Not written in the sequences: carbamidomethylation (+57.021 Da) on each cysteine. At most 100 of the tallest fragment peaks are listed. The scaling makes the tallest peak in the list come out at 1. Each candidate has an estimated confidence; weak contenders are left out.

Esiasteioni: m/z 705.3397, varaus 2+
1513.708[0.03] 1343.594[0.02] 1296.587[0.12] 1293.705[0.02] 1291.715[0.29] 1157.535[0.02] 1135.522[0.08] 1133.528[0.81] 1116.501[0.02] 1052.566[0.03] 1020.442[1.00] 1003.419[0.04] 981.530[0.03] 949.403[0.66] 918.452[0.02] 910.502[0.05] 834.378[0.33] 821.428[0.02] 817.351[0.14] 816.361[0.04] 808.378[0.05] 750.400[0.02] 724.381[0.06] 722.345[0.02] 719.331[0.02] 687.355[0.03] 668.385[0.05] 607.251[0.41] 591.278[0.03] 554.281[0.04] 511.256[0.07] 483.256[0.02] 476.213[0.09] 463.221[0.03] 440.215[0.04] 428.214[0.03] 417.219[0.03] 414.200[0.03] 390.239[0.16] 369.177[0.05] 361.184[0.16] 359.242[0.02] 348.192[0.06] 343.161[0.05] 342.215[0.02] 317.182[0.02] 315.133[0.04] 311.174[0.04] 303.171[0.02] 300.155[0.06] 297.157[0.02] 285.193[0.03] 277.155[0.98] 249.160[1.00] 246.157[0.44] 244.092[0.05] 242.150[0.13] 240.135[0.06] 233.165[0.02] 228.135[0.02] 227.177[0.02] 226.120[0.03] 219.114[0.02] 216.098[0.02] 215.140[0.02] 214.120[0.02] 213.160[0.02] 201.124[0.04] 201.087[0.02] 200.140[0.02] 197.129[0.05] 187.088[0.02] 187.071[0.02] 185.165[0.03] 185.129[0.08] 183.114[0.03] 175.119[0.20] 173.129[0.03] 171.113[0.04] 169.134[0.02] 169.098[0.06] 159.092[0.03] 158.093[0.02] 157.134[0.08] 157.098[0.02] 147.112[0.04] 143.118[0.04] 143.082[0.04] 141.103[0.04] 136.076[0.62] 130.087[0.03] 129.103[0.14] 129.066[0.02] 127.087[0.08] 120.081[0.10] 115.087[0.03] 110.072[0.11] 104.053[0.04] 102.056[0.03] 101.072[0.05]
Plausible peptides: {"IYLADQVMDDAR": "confident"}
Error: -0.6 ppm | Matched intensity: 74% | Backbone bonds with an ion: 10 of 11 | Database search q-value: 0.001 | Neutral mass: 1408.665 Da
What each peak is:
101.072,immonium Q
104.053,immonium M
136.076,immonium Y
157.134,int LA-CO
158.093,y1-NH3
175.119,y1
185.129,int LA
187.071,int AD
200.140,int QV-CO
216.098,int DQ-CO
228.135,int QV
244.092,int DQ
246.157,y2
249.160,a2
277.155,b2
300.155,int LAD
315.133,int ADQ
343.161,int DQV
348.192,int YLA
361.184,y3
390.239,b3
414.200,int ADQV
428.214,int LADQ
463.221,int YLAD
476.213,y4
607.251,y5
816.361,y7-H2O
817.351,y7-NH3
834.378,y7
949.403,y8
1003.419,y9-NH3
1020.442,y9
1116.501,y10-NH3
1133.528,y10
1296.587,y11

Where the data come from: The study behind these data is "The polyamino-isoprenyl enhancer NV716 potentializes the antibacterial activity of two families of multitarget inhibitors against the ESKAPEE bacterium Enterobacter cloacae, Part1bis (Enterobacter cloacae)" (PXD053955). The sample material stems from Enterobacter cloacae. Sample conditions: strain: ATCC 23355; material: cell lysate; extract: streptavidin enrichment of click-labelled proteins. The proteins underwent trypsin digestion. Recorded on Q Exactive Plus. Fragments with a clear isotope pattern were recalculated as singly charged ions.